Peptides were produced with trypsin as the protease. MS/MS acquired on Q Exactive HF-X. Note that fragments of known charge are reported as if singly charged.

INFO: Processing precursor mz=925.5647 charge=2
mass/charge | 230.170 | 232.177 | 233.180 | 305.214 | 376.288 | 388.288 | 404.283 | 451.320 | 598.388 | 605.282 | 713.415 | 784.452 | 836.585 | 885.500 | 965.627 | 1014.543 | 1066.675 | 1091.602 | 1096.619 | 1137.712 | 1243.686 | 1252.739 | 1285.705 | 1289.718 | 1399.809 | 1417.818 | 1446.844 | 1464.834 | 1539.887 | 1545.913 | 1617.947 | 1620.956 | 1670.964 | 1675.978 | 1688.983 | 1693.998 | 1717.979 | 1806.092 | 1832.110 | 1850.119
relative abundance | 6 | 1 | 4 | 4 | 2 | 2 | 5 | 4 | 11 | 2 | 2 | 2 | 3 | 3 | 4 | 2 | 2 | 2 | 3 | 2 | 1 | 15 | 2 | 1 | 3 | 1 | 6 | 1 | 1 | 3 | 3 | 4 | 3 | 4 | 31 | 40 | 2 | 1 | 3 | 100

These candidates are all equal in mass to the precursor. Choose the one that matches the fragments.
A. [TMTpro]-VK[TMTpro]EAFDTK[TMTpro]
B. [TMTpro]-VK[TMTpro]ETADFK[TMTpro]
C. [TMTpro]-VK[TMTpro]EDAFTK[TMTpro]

Answer B: [TMTpro]-VK[TMTpro]ETADFK[TMTpro].

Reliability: almost certain, 99%
Peak labels:
305.214: whole tag
376.288: a1
404.283: b1
451.320: y1
598.388: y2
713.415: y3
784.452: y4
836.585: b2
885.500: y5
965.627: b3
1014.543: y6
1066.675: b4
1137.712: b5
1252.739: b6
1399.809: b7
1446.844: y7
1850.119: parent